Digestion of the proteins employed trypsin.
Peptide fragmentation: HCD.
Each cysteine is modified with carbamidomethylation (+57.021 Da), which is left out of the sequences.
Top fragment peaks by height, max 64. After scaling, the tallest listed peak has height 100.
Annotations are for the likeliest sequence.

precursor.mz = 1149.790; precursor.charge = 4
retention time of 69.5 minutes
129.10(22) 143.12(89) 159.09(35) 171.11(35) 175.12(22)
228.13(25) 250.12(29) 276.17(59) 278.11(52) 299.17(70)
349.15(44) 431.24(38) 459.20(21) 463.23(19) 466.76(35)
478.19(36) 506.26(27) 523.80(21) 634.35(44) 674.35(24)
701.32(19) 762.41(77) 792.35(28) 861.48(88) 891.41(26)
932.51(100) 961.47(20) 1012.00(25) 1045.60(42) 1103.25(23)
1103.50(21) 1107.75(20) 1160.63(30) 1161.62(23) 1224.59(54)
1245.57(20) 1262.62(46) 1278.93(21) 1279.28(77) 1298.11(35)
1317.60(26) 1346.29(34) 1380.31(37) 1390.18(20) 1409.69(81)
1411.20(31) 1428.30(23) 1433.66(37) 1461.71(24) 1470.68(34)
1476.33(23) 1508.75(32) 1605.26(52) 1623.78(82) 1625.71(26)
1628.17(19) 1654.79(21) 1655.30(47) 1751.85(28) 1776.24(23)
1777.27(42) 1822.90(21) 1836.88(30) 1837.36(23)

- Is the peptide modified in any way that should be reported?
  No modification to report.

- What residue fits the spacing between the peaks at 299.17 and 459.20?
  Measured gap 160.03 versus residue mass 160.03: a match to cysteine (C) with carbamidomethylation.

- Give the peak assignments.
  y1 = 175.12; y2 = 276.17; y4 = 506.26; y5 = 634.35; y6 = 762.41; y7 = 861.48; y7 2+ = 431.24; y8 = 932.51; y8 2+ = 466.76; y9 = 1045.60; y10 = 1160.63; y12 = 1461.71; y22 2+ = 1298.11; y24 2+ = 1411.20; y27 2+ = 1605.26; y28 2+ = 1654.79; y31 3+ = 1224.59; y34 3+ = 1346.29; b2 = 171.11; b3 = 299.17; b4 = 459.20; b28 2+ = 1625.71; b30 2+ = 1776.24; a2 = 143.12; int(VQ) = 228.13; int(PEHV) = 463.23; immonium W = 159.09; y28 2+ isotope = 1655.30

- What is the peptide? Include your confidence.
  AVQCTSDYPEHVCEVLLTMERTEGSLEDWDIAVQKTETR
How sure: firm

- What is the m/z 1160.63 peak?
  That peak, m/z 1160.63, is y10: the last 10 residues (DIAVQKTETR), charge 1+.

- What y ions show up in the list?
  y1, y2, y4, y5, y6, y7, y8, y9, y10, y12, y22, y24, y27, y28, y31 and y34.